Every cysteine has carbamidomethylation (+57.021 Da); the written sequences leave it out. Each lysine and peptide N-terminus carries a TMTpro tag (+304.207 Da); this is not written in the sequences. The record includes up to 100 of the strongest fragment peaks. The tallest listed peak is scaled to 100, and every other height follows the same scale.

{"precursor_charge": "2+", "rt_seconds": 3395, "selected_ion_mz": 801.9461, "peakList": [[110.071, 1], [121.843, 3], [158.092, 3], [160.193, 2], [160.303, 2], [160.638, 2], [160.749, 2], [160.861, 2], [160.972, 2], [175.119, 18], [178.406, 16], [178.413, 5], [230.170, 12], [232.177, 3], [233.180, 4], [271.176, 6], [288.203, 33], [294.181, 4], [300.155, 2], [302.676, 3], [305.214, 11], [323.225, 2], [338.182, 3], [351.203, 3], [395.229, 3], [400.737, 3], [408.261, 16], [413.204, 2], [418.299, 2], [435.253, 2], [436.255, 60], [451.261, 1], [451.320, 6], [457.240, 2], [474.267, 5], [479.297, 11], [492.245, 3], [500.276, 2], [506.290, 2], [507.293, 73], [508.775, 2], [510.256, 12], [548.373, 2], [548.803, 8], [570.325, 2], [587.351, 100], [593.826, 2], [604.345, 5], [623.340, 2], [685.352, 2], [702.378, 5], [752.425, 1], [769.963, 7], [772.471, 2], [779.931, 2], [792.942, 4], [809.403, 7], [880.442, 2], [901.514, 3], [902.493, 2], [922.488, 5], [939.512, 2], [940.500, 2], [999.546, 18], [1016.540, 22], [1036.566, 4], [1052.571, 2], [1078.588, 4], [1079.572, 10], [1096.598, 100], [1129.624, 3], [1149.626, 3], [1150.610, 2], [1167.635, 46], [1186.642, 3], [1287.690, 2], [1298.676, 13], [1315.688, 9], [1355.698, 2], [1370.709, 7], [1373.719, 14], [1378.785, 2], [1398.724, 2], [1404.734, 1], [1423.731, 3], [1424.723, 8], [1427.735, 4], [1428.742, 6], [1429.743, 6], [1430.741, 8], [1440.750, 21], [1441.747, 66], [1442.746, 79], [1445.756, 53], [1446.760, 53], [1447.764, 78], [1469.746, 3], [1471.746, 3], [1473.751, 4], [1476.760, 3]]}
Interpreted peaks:
175.119,y1 +R
288.203,y2 +L
474.267,y4 +GE
587.351,y5 +L
702.378,y6 +D
902.493,y8 +VT
999.546,y9 +P
500.276,y9++
1096.598,y10 +P
548.803,y10++
1167.635,y11 +A
436.255,b1 +M
507.293,b2 +A
604.345,b3 +P
901.514,b6 +PVT
1016.540,b7 +D
1129.624,b8 +L
1186.642,b9 +G
1315.688,b10 +E
158.092,y1-NH3
271.176,y2-NH3
457.240,y4-NH3
570.325,y5-NH3
685.352,y6-NH3
1078.588,y10-H2O
1079.572,y10-NH3
1149.626,y11-H2O
1150.610,y11-NH3
408.261,a1
479.297,a2
1287.690,a10
792.942,p-H2O++
294.181,int(PPV)
300.155,int(LGE)
395.229,int(PPVT)
413.204,int(PVTD)
510.256,int(PPVTD)
623.340,int(PPVTDL)
305.214,tag ion
Sequence: MAPPVTDLGELR
Probability correct: 99%
Modifications: only the fixed ones
Chemical formula: C64[13C]7H120N16[15N]2O21S
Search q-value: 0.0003
Protein match: Oxygen-dependent coproporphyrinogen-III oxidase, mitochondrial (CPOX, P36551)
Residues: 131-142
Species: Homo sapiens
Specificity: one end was not made by the enzyme

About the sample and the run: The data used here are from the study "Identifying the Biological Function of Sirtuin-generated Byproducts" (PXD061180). This sample is of Homo sapiens origin. Sample conditions: strain: HCT116; material: cell lysate; extract: soluble fraction after 48-58 °C heat gradient; multiplexed treatments: water control, O-acetyl-ADP-ribose, ADP-ribose, nicotinamide, NAD, AMP (1 mM each). Proteolytic enzyme: trypsin. How were the spectra acquired? On Orbitrap Fusion Lumos, using HCD.